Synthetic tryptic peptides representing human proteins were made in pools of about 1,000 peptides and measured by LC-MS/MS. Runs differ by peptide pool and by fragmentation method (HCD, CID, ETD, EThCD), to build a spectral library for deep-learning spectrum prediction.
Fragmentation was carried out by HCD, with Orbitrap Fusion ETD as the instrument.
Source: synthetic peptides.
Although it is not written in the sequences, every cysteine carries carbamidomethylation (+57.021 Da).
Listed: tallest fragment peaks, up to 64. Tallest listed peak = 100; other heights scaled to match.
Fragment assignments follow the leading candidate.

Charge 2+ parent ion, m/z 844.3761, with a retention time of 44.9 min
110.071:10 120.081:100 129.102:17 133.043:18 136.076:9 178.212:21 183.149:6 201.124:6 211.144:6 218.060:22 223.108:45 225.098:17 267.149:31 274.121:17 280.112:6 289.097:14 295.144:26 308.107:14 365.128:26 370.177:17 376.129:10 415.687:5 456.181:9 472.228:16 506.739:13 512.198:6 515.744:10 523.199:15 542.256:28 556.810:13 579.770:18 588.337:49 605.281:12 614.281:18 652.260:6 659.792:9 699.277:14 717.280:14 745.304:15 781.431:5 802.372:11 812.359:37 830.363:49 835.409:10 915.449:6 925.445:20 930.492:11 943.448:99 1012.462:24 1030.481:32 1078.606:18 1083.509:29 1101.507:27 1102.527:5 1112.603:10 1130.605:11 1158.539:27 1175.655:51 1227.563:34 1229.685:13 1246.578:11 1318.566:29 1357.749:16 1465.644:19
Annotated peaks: 223.11 -> y2 +FG, 370.18 -> y3 +F, 745.30 -> y7, 225.10 -> b2 +SH, 456.18 -> b5 +SGS, 717.28 -> b8 +SSS, 830.36 -> b9 +L, 415.69 -> b9²⁺, 943.45 -> b10 +L, 472.23 -> b10²⁺, 1030.48 -> b11 +S, 515.74 -> b11²⁺, 1101.51 -> b12 +A, 1158.54 -> b13 +G, 579.77 -> b13²⁺, 1318.57 -> b14 +C, 659.79 -> b14²⁺, 1465.64 -> b15 +F, 512.20 -> y4-H2O, 699.28 -> b8-H2O, 812.36 -> b9-H2O, 925.45 -> b10-H2O, 1012.46 -> b11-H2O, 506.74 -> b11-H2O²⁺, 1083.51 -> b12-H2O, 542.26 -> b12-H2O²⁺, 802.37 -> a9, 915.45 -> a10, 201.12 -> internal SL, 218.06 -> internal GC, 267.15 -> internal FF-CO, 280.11 -> internal CF-CO, 289.10 -> internal AGC, 295.14 -> internal FF, 308.11 -> internal CF, 365.13 -> internal GCF, 376.13 -> internal SAGC, 110.07 -> immonium H, 120.08 -> immonium F, 133.04 -> immonium C(cam), 1102.53 -> b12 isotope
Assignment: SHSGSSSSLLSAGCFFG
Reliability: 0.99
Modifications: only the fixed ones; Formula: C71H106N20O26S; Calculated mass: 1686.7308 Da; Precursor mass error: +4.1 ppm; Share of listed intensity explained: 71%; Specificity: one end was not made by the enzyme; Order not fixed by the main ion series: S1-H2, S3-S5, F16-G17